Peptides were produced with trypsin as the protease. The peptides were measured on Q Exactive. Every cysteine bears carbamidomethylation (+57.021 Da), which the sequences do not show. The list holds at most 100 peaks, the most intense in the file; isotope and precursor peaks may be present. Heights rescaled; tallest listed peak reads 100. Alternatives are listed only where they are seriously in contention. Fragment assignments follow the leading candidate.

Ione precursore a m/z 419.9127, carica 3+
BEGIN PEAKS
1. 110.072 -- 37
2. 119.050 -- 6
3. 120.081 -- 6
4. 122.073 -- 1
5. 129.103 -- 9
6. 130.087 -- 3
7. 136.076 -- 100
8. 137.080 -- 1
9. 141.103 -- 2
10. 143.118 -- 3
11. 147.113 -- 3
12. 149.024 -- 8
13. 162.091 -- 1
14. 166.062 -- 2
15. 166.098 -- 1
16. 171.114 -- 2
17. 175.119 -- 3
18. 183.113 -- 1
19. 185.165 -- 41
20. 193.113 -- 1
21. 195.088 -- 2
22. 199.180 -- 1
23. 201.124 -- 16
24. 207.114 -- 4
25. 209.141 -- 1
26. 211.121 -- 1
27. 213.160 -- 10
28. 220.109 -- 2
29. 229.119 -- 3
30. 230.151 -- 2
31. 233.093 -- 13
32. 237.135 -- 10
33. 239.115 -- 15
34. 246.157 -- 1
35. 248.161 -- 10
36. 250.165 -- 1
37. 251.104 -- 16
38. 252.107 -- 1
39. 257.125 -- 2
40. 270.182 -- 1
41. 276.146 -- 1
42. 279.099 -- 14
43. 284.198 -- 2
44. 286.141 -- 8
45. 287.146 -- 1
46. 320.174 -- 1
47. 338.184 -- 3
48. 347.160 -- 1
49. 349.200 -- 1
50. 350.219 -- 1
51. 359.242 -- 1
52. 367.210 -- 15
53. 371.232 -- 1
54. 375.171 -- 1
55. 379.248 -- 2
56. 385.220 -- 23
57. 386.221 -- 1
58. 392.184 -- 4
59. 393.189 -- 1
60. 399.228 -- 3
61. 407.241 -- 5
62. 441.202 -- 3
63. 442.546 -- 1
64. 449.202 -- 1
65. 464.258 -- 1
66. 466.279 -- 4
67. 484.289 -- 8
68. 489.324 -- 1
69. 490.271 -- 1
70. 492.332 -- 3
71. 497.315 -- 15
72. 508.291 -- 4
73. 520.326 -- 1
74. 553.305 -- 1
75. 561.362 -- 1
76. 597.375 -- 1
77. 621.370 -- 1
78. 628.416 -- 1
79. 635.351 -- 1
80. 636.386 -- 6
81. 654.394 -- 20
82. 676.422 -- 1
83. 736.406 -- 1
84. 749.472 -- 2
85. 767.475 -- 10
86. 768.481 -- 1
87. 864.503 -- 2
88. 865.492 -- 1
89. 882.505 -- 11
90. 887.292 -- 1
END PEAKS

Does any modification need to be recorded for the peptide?
No.

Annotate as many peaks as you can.
136.08 Y immonium; 185.17 a2; 110.07 H immonium; 385.22 y3; 654.39 y6; 201.12 int(DL-CO); 251.10 int(YD-CO); 239.12 int(HT); 367.21 y3-H2O; 279.10 int(YD); 882.51 y8; 248.16 y2; 213.16 b2; 237.14 int(VH); 767.48 y7; 129.10 y1-H2O; 286.14 int(DLG); 484.29 y4; 636.39 y6-H2O; 407.24 int(GLVH); 392.18 int(LYD); 466.28 y4-H2O; 147.11 y1; 229.12 int(DL); 399.23 int(DLGL); 143.12 int(LG-CO); 130.09 y1-NH3; 338.18 int(VHT); 171.11 int(LG); 284.20 int(LGL); 230.15 y2-H2O; 864.50 y8-H2O; 749.47 y7-H2O; 449.20 int(YDLG); 209.14 int(VH-CO); 597.38 y5; 193.11 y3(2+); 768.48 y7+i; 350.22 int(LVH); 270.18 int(GLV); 211.12 int(HT-CO); 386.22 y3+i; 137.08 Y immonium+i; 320.17 int(VHT-H2O); 252.11 int(YD-CO)+i; 393.19 int(LYD)+i; 287.15 int(DLG)+i

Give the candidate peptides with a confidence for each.
  VLYDLGLVHTK, high, 99%

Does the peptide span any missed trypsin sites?
It has none.

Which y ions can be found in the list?
y1, y2, y3, y4, y5, y6, y7 and y8.

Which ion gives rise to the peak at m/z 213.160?
That peak, m/z 213.160, is b2: the first 2 residues (VL), charge 1+.

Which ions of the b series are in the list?
b2.